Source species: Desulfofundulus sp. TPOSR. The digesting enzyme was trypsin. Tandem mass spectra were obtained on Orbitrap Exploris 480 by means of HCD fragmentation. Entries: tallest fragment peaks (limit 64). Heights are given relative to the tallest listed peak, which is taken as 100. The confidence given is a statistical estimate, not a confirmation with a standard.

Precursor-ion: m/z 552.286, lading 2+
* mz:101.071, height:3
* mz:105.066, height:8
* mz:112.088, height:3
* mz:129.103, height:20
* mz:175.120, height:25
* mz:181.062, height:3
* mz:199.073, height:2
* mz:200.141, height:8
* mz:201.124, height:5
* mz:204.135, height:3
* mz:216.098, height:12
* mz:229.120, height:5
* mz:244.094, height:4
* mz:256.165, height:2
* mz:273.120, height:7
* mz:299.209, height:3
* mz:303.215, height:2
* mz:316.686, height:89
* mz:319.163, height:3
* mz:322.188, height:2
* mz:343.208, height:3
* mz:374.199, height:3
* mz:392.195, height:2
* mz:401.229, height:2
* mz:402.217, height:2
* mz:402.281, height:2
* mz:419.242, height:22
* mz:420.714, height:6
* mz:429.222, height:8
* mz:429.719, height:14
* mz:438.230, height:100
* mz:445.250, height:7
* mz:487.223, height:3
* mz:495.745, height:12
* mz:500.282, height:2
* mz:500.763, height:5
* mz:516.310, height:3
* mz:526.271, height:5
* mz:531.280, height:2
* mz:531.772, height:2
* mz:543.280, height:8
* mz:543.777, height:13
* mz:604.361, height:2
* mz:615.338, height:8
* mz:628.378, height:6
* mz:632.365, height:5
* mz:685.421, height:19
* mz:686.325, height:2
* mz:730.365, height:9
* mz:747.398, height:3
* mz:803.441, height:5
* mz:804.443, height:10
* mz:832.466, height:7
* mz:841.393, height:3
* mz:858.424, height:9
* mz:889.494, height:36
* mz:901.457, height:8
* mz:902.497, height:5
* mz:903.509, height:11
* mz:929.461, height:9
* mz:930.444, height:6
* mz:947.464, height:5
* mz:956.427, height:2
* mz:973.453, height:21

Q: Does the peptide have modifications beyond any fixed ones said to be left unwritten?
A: Nope.

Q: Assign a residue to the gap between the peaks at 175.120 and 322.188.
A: A residue mass of 147.068, that of phenylalanine (F), matches the observed gap of 147.068.

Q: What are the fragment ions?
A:
| m/z | ion |
|---|---|
| 175.120 | y1 |
| 322.188 | y2 |
| 419.242 | y3 |
| 632.365 | y5 |
| 316.686 | y5^2 |
| 747.398 | y6 |
| 374.199 | y6^2 |
| 438.230 | y7^2 |
| 495.745 | y8^2 |
| 229.120 | b2 |
| 929.461 | b8 |
| 401.229 | y3-H2O |
| 402.217 | y3-NH3 |
| 615.338 | y5-NH3 |
| 730.365 | y6-NH3 |
| 858.424 | y7-NH3 |
| 429.222 | y7-H2O^2 |
| 429.719 | y7-NH3^2 |
| 973.453 | y8-NH3 |
| 487.223 | y8-NH3^2 |
| 201.124 | a2 |
| 901.457 | a8 |
| 543.280 | prec-H2O^2 |
| 543.777 | prec-NH3^2 |
| 216.098 | int(DQ-CO) |
| 244.094 | int(DQ) |
| 101.071 | Q immonium |
| 112.088 | R-NH3 immonium |

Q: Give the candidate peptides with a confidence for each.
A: IDQDGRPFR
Probability correct: 0.99

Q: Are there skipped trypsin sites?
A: Missed sites: 0.